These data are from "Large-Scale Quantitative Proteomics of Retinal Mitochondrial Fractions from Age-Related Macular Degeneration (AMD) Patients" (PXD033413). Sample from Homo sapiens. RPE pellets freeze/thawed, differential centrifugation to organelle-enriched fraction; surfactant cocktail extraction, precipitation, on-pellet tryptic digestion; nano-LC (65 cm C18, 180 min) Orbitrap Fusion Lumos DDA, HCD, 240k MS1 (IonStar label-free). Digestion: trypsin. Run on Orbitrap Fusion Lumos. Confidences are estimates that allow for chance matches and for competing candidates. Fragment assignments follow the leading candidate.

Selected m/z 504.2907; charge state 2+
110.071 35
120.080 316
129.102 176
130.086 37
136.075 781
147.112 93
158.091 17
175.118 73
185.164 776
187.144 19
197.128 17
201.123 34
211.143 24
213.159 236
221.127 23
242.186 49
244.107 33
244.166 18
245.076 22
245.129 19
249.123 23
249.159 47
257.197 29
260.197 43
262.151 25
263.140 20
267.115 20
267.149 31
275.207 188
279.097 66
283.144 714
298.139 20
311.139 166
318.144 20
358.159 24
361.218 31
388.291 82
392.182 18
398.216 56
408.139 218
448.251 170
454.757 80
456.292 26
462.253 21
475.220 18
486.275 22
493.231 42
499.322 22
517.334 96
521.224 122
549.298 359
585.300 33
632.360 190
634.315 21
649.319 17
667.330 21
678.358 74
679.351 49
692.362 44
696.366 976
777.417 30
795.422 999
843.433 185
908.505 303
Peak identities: 147.112: y1 +K; 275.207: y2 +K; 388.291: y3 +I; 517.334: y4 +E; 632.360: y5 +D; 795.422: y6 +Y; 398.216: y6++; 908.505: y7 +L; 454.757: y7++; 213.159: b2 +VL; 129.102: y1-H2O; 130.086: y1-NH3; 257.197: y2-H2O; 499.322: y4-H2O; 777.417: y6-H2O; 185.164: a2; 242.186: int IK; 245.076: int DE; 279.097: int YD; 358.159: int DEI; 392.182: int LYD; 408.139: int YDE; 521.224: int LYDE; 136.075: Y immonium
Leading candidate: VLYDEIKK 0.50 / VLYDELKK 0.50
Measured neutral mass: 1006.567 Da